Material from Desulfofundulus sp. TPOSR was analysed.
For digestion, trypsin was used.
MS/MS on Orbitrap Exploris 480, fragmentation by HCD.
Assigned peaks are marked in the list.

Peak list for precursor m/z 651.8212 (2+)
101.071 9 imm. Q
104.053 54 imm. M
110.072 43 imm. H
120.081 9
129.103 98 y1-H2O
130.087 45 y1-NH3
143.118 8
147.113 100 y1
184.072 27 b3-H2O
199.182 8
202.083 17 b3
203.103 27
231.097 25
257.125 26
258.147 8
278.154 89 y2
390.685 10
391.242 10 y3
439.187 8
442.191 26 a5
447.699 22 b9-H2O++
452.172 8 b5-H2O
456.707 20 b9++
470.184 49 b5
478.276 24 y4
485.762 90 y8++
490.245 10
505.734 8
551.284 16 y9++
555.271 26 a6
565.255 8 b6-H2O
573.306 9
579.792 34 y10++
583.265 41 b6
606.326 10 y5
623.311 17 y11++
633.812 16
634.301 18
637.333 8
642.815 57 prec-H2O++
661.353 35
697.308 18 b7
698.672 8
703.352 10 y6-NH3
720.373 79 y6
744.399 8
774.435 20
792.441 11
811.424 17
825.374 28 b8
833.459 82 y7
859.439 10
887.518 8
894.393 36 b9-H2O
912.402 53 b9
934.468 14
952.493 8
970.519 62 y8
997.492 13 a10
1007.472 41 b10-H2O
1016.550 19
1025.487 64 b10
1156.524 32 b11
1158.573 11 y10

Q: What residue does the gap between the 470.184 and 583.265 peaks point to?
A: Delta = 113.081; match: leucine or isoleucine (L/I) (residue mass 113.084).

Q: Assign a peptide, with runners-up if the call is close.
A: GSGMHLNQSLMK - confident, 99%

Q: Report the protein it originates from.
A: Glutamine synthetase (SAMN02745219_02635, A0A1M6JKN4, Desulfofundulus thermosubterraneus), residues 240 to 251; number of other genes with the same peptide: 1.